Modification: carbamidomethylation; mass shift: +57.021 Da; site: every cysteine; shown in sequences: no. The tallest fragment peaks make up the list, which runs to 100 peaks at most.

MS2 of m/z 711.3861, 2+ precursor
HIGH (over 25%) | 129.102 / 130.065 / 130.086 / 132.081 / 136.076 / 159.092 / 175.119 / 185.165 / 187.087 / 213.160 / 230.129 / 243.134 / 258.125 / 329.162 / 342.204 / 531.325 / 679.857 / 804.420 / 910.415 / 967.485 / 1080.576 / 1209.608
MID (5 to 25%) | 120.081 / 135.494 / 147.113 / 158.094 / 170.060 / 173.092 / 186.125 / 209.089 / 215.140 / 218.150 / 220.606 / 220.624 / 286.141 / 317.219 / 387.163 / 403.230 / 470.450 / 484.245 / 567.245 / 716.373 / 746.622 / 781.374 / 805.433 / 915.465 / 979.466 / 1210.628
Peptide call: VLEIYGTDKVER - confident
Molecular formula: C63H104N16O21 | Monoisotopic mass: 1420.7562 Da | Precursor error: +1.0 ppm | Explained intensity: 46% | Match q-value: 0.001 | Precursor neutral mass: 1420.758 Da | Stretches of unproven order: V1-L2, G6-D8, V10-E11
Fragment annotation: [(185.165, "a2"), (213.160, "b2"), (967.485, "y8"), (342.204, "b3"), (804.420, "y7"), (175.119, "y1"), (136.076, "Y immonium"), (1209.608, "y10"), (531.325, "y4"), (1080.576, "y9"), (243.134, "internal LE"), (215.140, "internal LE-CO"), (484.245, "y8++"), (403.230, "y3"), (158.094, "y1-NH3")]

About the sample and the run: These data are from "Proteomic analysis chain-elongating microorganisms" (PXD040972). The sample: organism: Clostridium kluyveri-dominated enrichment culture; material: cell pellet; medium: mineral medium. Protease for the digest: trypsin. Spectra were acquired by HCD fragmentation; the instrument was Q Exactive.